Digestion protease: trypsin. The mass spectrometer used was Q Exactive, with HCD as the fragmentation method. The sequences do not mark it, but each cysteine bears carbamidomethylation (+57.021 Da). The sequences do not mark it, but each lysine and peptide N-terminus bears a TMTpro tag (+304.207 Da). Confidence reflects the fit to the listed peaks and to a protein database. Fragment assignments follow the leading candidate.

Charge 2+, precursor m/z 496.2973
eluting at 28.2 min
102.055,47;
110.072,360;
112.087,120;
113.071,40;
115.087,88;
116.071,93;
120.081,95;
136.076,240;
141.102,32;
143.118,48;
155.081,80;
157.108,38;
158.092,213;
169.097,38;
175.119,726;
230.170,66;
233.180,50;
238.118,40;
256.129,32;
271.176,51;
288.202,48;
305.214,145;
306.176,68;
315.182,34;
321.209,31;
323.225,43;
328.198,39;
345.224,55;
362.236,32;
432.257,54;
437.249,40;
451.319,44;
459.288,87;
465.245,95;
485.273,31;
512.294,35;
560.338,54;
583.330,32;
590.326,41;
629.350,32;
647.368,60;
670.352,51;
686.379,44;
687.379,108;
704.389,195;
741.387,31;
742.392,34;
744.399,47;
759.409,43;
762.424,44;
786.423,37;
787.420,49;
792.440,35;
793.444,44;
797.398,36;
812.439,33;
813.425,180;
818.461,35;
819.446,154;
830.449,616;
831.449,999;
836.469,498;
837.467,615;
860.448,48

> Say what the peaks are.
175.12 = y1; 288.20 = y2; 345.22 = y3; 432.26 = y4; 590.33 = y6; 459.29 = b2; 560.34 = b3; 647.37 = b4; 704.39 = b5; 157.11 = y1-H2O; 158.09 = y1-NH3; 271.18 = y2-NH3; 328.20 = y3-NH3; 686.38 = b5-H2O; 112.09 = imm. R-NH3; 305.21 = whole tag

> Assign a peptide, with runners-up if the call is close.
PGTSGLR, very strong

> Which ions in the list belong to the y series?
y1, y2, y3, y4 and y6.

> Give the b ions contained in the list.
b2, b3, b4 and b5.

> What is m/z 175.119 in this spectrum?
m/z 175.119 is identified as y1, representing the last residue (R), charge 1+.

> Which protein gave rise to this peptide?
Phosphoglucomutase-1 (PGM1, P36871), residues 17 to 23.